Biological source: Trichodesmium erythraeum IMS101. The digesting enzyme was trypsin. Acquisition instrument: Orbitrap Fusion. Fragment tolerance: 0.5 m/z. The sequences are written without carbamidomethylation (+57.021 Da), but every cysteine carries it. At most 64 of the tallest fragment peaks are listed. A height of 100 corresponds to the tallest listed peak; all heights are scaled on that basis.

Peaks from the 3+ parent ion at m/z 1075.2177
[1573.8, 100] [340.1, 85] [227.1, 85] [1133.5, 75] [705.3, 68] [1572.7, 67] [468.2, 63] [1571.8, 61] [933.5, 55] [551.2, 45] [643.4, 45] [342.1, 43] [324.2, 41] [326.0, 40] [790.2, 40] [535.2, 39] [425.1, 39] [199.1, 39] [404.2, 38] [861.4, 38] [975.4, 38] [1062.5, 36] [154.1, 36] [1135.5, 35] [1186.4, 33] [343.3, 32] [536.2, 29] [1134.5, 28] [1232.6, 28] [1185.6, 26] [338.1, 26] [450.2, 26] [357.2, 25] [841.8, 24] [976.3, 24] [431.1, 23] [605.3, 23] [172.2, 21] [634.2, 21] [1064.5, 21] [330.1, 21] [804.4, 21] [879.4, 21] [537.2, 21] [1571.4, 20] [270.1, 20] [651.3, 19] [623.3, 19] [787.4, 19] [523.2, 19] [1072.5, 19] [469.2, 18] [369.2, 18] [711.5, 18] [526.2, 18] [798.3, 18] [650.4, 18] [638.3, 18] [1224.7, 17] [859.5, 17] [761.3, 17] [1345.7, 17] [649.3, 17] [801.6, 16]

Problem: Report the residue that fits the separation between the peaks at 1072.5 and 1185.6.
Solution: The spacing of 113.1 matches leucine or isoleucine (L/I), whose residue mass is 113.1.

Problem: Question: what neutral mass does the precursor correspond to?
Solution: Result 3222.631 Da; calc: (m/z − 1.00728) × 3.

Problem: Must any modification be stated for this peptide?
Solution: Yes, the peptide bears oxidation on M7.

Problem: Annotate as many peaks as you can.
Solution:
404.2,y4
535.2,y5
634.2,y6
705.3,y7
804.4,y8
933.5,y9
1062.5,y10
1133.5,y11
1232.6,y12
1345.7,y13
1571.8,y15
326.0,b3
425.1,b4
643.4,b6
790.2,b7
861.4,b8
975.4,b9
1072.5,b10
1185.6,b11
787.4,y8-NH3
976.3,b9 13C
1134.5,y11 13C
1572.7,y15 13C

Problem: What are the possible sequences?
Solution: DPIVFAM[Oxidation]ANPIPEIQPELVAEEVAVMATGR, 99%

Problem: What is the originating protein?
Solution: Malate dehydrogenase (Oxaloacetate decarboxylating) (Tery_3983, Q10XL6), residues 351 to 380.

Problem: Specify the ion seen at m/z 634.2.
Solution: You are looking at y6 at m/z 634.2, which corresponds to the last 6 residues (VMATGR), charge 1+.

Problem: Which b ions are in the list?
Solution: b3, b4, b6, b7, b8, b9, b10 and b11.

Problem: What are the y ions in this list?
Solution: y4, y5, y6, y7, y8, y9, y10, y11, y12, y13 and y15.